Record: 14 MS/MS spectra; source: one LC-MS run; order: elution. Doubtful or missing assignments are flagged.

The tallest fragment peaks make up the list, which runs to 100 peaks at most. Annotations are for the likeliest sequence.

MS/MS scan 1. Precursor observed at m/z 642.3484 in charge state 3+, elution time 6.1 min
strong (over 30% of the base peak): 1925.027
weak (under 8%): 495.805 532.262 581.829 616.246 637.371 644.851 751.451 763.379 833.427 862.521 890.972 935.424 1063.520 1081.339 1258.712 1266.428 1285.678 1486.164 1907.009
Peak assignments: y7 = 763.379, y9 +GD = 935.424, y10 +K = 1063.520, y10++ = 532.262, b6 = 637.371, b8 +PK = 862.521, b9++ +K = 495.805, b11++ +GD = 581.829, b16++ = 833.427, p = 1925.027
Likeliest peptide: PRKPSAPKKGDSSAEELK (confidence 90%)
Precursor mass error: -7.5 ppm; Bonds covered: 5 of 17; Observed mass: 1924.023 Da; Residues the ladder does not order: P1-A6, P7-K8, G10-D11, S12-E16, L17-K18

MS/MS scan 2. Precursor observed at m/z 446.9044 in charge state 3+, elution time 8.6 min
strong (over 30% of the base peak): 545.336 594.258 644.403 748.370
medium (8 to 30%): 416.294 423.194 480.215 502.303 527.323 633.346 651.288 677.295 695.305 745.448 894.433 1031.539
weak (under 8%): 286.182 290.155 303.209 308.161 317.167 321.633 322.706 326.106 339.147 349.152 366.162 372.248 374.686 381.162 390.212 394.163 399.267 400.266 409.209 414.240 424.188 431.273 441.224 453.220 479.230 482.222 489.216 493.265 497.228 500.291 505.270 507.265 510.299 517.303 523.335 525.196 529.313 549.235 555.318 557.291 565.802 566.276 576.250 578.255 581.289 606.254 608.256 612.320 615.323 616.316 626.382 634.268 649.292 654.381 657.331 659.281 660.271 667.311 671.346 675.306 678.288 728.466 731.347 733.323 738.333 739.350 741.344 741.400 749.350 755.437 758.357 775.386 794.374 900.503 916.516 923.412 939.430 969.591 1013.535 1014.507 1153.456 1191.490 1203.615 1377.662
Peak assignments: y2 +KR = 303.209, y3 +L = 416.294, y4 +E = 545.336, y5 +V = 644.403, y5++ = 322.706, y6 +T = 745.448, y8 +GN = 916.516, y9 +D = 1031.539, y10++ +V = 565.802, b4 = 423.194, b5 +G = 480.215, b6 +N = 594.258, b7 +T = 695.305, b8 +V = 794.374, b9 +E = 923.412, y2-NH3 = 286.182, y3-NH3 = 399.267, y4-H2O = 527.323, y9-H2O = 1013.535, y9-NH3 = 1014.507, y9-H2O++ = 507.265, y10-NH3++ = 557.291, b3-H2O = 290.155, b6-H2O = 576.250, b7-H2O = 677.295, b7-H2O++ = 339.147, a7 = 667.311, b7-H2O iso1 = 678.288
Likeliest peptide: HAVDGNTVELKR (confidence 99%)
Precursor mass error: -10.3 ppm; Bonds covered: 9 of 11; Observed mass: 1337.691 Da; Residues the ladder does not order: H1-A2, K11-R12

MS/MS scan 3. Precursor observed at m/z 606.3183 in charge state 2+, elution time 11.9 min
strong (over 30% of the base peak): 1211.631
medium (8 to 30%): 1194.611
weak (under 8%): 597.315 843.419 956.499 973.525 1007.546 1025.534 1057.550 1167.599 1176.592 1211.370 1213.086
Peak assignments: y9 = 973.525, b10 = 1007.546, y8-NH3 = 843.419, y9-NH3 = 956.499, y10-NH3 = 1057.550, p-H2O++ = 597.315, p = 1211.631
Likeliest peptide: HTIGGSRRAAW (confidence 60%)
Observed mass: 1210.622 Da

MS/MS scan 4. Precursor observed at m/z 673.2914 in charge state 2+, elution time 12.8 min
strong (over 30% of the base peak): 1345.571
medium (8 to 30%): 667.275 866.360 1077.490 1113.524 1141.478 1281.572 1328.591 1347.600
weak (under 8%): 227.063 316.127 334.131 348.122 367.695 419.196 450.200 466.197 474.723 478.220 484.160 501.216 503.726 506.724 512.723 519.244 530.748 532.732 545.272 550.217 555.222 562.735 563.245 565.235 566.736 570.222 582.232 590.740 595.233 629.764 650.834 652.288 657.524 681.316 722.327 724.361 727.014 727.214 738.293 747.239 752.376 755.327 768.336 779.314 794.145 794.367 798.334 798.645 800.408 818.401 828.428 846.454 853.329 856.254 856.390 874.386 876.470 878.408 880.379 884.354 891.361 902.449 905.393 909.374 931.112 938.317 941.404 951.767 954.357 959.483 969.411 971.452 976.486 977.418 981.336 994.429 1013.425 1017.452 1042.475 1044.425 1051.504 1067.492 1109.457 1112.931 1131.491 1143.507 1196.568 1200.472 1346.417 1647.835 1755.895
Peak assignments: y2 +EW = 334.131, y7 = 880.379, y8 +H = 1017.452, y9 +N = 1131.491, b4 = 466.197, b5 +E = 595.233, b7 +KA = 794.367, b8 +M[Oxidation] = 941.404, b9++ +A = 506.724, b10 +E = 1141.478, y2-H2O = 316.127, b9-H2O = 994.429, b10-CH4SO = 1077.490, b10-NH3++ = 562.735, p = 1345.571
Likeliest peptide: DVNHEKAM[Oxidation]AEW (confidence 90%)
Precursor mass error: -6.4 ppm; Bonds covered: 8 of 10; Observed mass: 1344.568 Da; Residues the ladder does not order: D1-V2, K6-A7

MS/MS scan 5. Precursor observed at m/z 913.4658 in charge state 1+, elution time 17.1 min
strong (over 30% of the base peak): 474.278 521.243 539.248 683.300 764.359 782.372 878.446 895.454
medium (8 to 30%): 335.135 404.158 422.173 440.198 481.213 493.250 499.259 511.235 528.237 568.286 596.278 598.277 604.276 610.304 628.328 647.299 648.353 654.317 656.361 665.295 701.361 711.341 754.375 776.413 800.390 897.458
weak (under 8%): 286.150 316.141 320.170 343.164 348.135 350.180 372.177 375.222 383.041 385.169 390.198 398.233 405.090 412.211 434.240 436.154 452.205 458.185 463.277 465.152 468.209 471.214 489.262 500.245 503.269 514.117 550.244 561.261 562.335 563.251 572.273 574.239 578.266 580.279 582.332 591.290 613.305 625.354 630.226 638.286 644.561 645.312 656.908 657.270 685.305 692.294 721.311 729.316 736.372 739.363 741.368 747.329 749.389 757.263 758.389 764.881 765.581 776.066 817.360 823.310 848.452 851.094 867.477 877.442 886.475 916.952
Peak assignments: y4 = 375.222, y5 +V = 474.278, y7 +SS = 648.353, y8 +Q = 776.413, b4 = 440.198, b5 +V = 539.248, b6 +G = 596.278, b7 +S = 683.300, b8 +V = 782.372, y8-H2O = 758.389, b4-H2O = 422.173, b5-H2O = 521.243, b6-H2O = 578.266, b7-H2O = 665.295, b8-H2O = 764.359, a6 = 568.286, a8 = 754.375, p-H2O = 895.454
Likeliest peptide: HQSSVGSVL (confidence 99%)
Precursor mass error: -8.7 ppm; Bonds covered: 7 of 8; Observed mass: 912.459 Da; Residues the ladder does not order: none

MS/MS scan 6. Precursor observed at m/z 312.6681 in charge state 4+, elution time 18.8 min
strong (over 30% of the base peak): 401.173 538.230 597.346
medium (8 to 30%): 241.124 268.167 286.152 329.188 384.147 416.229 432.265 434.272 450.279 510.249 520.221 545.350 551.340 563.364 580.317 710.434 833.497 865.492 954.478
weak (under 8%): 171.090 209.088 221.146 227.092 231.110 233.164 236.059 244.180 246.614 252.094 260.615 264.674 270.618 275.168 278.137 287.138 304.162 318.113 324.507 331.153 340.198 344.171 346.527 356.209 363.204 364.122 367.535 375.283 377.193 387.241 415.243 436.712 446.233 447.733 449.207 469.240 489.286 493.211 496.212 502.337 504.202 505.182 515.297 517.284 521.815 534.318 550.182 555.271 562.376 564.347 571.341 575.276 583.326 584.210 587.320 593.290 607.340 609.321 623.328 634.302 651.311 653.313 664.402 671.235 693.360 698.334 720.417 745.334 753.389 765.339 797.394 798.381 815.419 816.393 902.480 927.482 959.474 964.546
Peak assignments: y3 +RKF = 450.279, y4 +F = 597.346, y5 +L = 710.434, b2 +RE = 286.152, b3 +D = 401.173, b4 +H = 538.230, b5 +L = 651.311, b6 +F = 798.381, b7 +R = 954.478, y3-H2O = 432.265, y4-NH3 = 580.317, b3-NH3 = 384.147, b4-H2O = 520.221, b4-H2O++ = 260.615, a5 = 623.328, LFRK internal = 545.350
Likeliest peptide: REDHLFRKF (confidence 99%)
Precursor mass error: -11.0 ppm; Bonds covered: 6 of 8; Observed mass: 1246.643 Da; Residues the ladder does not order: R1-E2, K8-F9

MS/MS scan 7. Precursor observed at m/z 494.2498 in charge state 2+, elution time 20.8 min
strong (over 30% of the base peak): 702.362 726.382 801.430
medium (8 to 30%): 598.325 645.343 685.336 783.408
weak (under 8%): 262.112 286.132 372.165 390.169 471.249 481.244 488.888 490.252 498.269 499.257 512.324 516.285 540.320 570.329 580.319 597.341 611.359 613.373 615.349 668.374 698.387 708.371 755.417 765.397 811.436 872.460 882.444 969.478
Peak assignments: y2 +GW = 262.112, y3 +Q = 390.169, y5 +RV = 645.343, y6 +G = 702.362, y7 +V = 801.430, y8 +A = 872.460, b3 +DAV = 286.132, b5 +GR = 499.257, b6 +V = 598.325, b7 +Q = 726.382, b8 +G = 783.408, y3-H2O = 372.165, y6-NH3 = 685.336, b5-H2O = 481.244, b6-H2O = 580.319, b7-H2O = 708.371, b8-H2O = 765.397, a6 = 570.329, a7 = 698.387, a8 = 755.417
Likeliest peptide: DAVGRVQGW (confidence 99%)
Precursor mass error: -8.4 ppm; Bonds covered: 8 of 8; Observed mass: 986.485 Da; Residues the ladder does not order: none

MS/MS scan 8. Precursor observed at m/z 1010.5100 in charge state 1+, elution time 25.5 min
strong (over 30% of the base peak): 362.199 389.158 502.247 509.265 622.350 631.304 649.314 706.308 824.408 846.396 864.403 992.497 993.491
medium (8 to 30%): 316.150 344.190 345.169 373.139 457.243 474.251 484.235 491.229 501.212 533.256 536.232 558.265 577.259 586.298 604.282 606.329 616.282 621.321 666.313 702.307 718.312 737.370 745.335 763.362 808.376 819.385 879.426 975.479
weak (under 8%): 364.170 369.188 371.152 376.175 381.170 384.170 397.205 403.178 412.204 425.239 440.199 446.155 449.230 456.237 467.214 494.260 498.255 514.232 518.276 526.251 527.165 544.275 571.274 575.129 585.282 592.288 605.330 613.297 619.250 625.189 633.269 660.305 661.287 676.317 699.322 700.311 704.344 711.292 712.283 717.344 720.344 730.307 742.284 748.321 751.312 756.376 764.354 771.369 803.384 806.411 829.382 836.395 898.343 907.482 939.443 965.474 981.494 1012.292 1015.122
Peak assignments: y3 +NTK = 362.199, y4 +F = 509.265, y5 +L = 622.350, y6 +D = 737.370, y7 +S = 824.408, b4 = 389.158, b5 +L = 502.247, b6 +F = 649.314, b7 +N = 763.362, b8 +T = 864.403, y3-H2O = 344.190, y5-NH3 = 605.330, y6-NH3 = 720.344, b4-H2O = 371.152, b5-H2O = 484.235, b6-H2O = 631.304, b7-H2O = 745.335, b8-H2O = 846.396, a5 = 474.251, a6 = 621.321, p-H2O = 992.497, p-NH3 = 993.491, SDL internal = 316.150, b7 iso1 = 764.354
Likeliest peptide: SVSDLFNTK (confidence 99%)
Precursor mass error: -5.2 ppm; Bonds covered: 7 of 8; Observed mass: 1009.503 Da; Residues the ladder does not order: S1-V2

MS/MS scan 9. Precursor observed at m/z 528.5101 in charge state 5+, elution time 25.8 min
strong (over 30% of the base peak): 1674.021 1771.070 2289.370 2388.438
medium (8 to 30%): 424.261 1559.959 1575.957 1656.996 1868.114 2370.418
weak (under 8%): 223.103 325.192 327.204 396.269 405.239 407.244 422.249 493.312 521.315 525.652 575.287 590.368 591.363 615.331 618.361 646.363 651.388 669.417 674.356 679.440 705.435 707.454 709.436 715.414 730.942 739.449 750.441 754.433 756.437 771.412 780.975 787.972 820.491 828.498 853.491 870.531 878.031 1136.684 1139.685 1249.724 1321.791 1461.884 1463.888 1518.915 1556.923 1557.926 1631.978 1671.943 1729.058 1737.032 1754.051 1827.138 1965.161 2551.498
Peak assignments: y7 = 870.531, y10 +AVV = 1139.685, y15 = 1674.021, y16 +P = 1771.070, y17 +P = 1868.114, y18 +P = 1965.161, y22 = 2388.438, y23 +Y = 2551.498, b5 = 575.287, b6 +V = 674.356, b7 +P = 771.412, b14++ = 750.441, y5-NH3 = 669.417, y6-NH3 = 756.437, y7-NH3 = 853.491, y13-H2O = 1461.884, y14-NH3 = 1559.959, y15-NH3 = 1656.996, y15-H2O++ = 828.498, y16-NH3 = 1754.051, y22-H2O = 2370.418, a2 = 223.103, a6 = 646.363, PAR internal = 325.192, PARV internal = 424.261, PARVP internal = 521.315, PARVPP internal = 618.361
Likeliest peptide: SYPARVPPPPPIARAVVPSKRQRV (confidence 90%)
Precursor mass error: -7.7 ppm; Bonds covered: 9 of 23; Observed mass: 2637.514 Da; Residues the ladder does not order: P3-R5, P10-R14, A15-V17, P18-V24

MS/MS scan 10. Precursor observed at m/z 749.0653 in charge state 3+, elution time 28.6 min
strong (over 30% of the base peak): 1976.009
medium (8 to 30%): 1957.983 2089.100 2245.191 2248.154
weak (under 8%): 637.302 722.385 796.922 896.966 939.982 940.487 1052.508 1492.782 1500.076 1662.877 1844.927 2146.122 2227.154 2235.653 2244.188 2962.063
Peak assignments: y13 = 1492.782, y15 +AV = 1662.877, y17++ +SE = 939.982, y18 +P = 1976.009, y19 +L = 2089.100, y20 +G = 2146.122, y18-H2O = 1957.983, p = 2245.191, y17++ iso1 = 940.487
Likeliest peptide: VGLPSEAVNMVSSQTKTVRKN (confidence 90%)
Precursor mass error: -6.9 ppm; Bonds covered: 6 of 20; Observed mass: 2244.174 Da; Residues the ladder does not order: S5-E6, A7-V8, N9-N21

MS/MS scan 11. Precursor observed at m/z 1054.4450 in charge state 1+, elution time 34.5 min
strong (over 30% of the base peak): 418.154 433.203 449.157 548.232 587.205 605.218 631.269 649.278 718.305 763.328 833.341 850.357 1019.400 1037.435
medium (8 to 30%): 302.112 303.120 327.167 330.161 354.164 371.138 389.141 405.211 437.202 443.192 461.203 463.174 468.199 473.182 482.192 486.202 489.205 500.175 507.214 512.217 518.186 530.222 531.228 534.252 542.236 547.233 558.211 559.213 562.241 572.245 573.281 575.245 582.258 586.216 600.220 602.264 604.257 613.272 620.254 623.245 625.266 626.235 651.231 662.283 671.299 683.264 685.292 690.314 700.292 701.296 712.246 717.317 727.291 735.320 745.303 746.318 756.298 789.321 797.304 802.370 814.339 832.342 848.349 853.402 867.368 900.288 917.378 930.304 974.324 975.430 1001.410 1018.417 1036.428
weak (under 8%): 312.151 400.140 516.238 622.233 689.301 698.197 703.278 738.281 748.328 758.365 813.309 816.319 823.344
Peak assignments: y4 = 507.214, y5 +D = 622.233, y6 +L = 735.320, b4 = 433.203, b5 +D = 548.232, b6 +T = 649.278, b7 +N = 763.328, b8 +S = 850.357, y4-H2O = 489.205, y5-NH3 = 605.218, y6-H2O = 717.317, y6-NH3 = 718.305, y7-H2O = 848.349, b5-H2O = 530.222, b6-H2O = 631.269, b7-H2O = 745.303, b8-H2O = 832.342, b8-NH3 = 833.341, a4 = 405.211, p-H2O = 1036.428, p-NH3 = 1037.435, LDT-H2O internal = 312.151, LDT internal = 330.161, DTNS internal = 418.154, TMLD internal = 461.203, b7-H2O iso1 = 746.318
Likeliest peptide: STMLDTNSW (confidence 99%)
Precursor mass error: -5.7 ppm; Bonds covered: 6 of 8; Observed mass: 1053.438 Da; Residues the ladder does not order: S1-M3

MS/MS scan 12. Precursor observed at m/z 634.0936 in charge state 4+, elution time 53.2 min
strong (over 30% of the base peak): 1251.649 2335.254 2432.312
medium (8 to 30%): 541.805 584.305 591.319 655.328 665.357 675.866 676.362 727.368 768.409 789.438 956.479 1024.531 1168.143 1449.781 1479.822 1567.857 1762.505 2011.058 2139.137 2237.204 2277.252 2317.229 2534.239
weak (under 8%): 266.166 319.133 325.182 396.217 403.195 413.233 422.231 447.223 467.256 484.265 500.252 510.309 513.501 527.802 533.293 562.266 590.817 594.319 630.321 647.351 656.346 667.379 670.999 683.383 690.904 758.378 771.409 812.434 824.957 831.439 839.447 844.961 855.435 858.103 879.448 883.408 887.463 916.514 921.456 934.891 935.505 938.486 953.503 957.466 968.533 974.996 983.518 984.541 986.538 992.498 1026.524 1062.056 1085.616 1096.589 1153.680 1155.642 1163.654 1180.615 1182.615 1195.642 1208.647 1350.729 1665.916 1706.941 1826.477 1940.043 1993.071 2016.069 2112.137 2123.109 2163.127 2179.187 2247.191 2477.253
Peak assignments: y2 +YH = 319.133, y3 +K = 447.223, y5 +AH = 655.328, y6 +L = 768.409, y7 +A = 839.447, y8 +N = 953.503, y9 +A = 1024.531, y11 +GV = 1180.615, y11++ = 590.817, y12 +A = 1251.649, y13 +V = 1350.729, y13++ = 675.866, y14 +V = 1449.781, y15++ +K = 789.438, y18 +AYQ = 1940.043, y18+++ = 647.351, y19 +A = 2011.058, y20 +Q = 2139.137, y22 +PV = 2335.254, y22++ = 1168.143, y23 +P = 2432.312, b6 = 594.319, b7 +A = 665.357, b9 +YQ = 956.479, y16-NH3++ = 844.961, b9-H2O = 938.486, PVQ internal = 325.182, PVQA internal = 396.217, PPVQ internal = 422.231, PVQAA internal = 467.256, AHKY internal = 500.252, PVQAAY internal = 630.321
Likeliest peptide: TPPVQAAYQKVVAGVANALAHKYH (confidence 99%)
Precursor mass error: -5.8 ppm; Bonds covered: 18 of 23; Observed mass: 2532.345 Da; Residues the ladder does not order: P3-V4, Y8-Q9, G14-V15, A20-H21, Y23-H24

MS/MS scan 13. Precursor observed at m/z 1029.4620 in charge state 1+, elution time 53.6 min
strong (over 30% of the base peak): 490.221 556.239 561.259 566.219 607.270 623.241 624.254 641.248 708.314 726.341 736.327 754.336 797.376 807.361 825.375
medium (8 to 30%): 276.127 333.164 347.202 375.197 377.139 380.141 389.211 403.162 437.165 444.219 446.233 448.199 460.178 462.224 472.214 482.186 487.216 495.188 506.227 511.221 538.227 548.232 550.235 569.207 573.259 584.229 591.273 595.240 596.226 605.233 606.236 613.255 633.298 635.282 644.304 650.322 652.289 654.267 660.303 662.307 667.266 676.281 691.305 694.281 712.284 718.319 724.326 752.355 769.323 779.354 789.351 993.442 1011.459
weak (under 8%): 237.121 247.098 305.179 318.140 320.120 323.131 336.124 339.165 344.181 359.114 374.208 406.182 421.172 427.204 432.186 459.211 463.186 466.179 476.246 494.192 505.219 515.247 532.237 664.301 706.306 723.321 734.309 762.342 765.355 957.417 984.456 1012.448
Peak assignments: y2 +AW = 276.127, y3 +L = 389.211, y4 +G = 446.233, y6 +GF = 650.322, y7 +D = 765.355, b3 +TYD = 380.141, b4 +G = 437.165, b5 +F = 584.229, b6 +G = 641.248, b7 +L = 754.336, b8 +A = 825.375, b5-H2O = 566.219, b6-H2O = 623.241, b7-H2O = 736.327, b8-H2O = 807.361, a2 = 237.121, a5 = 556.239, a6 = 613.255, a7 = 726.341, a8 = 797.376, p-H2O = 1011.459, p-NH3 = 1012.448, DGF internal = 320.120, GFGL internal = 375.197, DGFG internal = 377.139, b6-H2O iso1 = 624.254
Likeliest peptide: TYDGFGLAW (confidence 99%)
Precursor mass error: -5.5 ppm; Bonds covered: 7 of 8; Observed mass: 1028.455 Da; Residues the ladder does not order: T1-Y2

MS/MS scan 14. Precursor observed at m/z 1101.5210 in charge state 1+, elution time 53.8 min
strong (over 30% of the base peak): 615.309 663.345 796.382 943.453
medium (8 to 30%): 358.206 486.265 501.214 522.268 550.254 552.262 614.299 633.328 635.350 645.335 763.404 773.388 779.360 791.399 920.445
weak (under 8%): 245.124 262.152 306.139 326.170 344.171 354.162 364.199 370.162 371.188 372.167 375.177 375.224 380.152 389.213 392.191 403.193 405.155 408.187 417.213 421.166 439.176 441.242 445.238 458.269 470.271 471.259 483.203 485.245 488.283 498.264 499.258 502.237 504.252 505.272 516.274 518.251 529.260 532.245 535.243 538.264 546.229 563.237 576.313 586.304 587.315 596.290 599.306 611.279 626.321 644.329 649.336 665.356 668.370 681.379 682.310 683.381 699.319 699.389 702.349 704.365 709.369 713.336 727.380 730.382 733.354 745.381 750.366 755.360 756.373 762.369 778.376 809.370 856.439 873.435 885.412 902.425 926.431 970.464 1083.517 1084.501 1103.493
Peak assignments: y3 +QEY = 439.176, y4 +L = 552.262, y5 +F = 699.319, y6 +P = 796.382, y7 +F = 943.453, b3 +SAF = 306.139, b4 +P = 403.193, b5 +F = 550.254, b6 +L = 663.345, b7 +Q = 791.399, b8 +E = 920.445, y3-H2O = 421.166, y4-NH3 = 535.243, y5-NH3 = 682.310, y6-H2O = 778.376, y6-NH3 = 779.360, y7-NH3 = 926.431, b5-H2O = 532.245, b6-H2O = 645.335, b7-H2O = 773.388, b8-H2O = 902.425, a5 = 522.268, a6 = 635.350, a7 = 763.404, p-H2O = 1083.517, p-NH3 = 1084.501, FP internal = 245.124, PFL internal = 358.206, LQE internal = 371.188, FLQ internal = 389.213, FPF internal = 392.191, PFLQ internal = 486.265, FPFL internal = 505.272, FLQE internal = 518.251, PFLQE internal = 615.309
Likeliest peptide: SAFPFLQEY (confidence 99%)
Precursor mass error: -3.8 ppm; Bonds covered: 7 of 8; Observed mass: 1100.514 Da; Residues the ladder does not order: S1-A2

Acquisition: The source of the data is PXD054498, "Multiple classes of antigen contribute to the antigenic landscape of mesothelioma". Sample: Homo sapiens. Undigested sample; no protease applied. Instrument: Bruker Daltonics timsTOF series.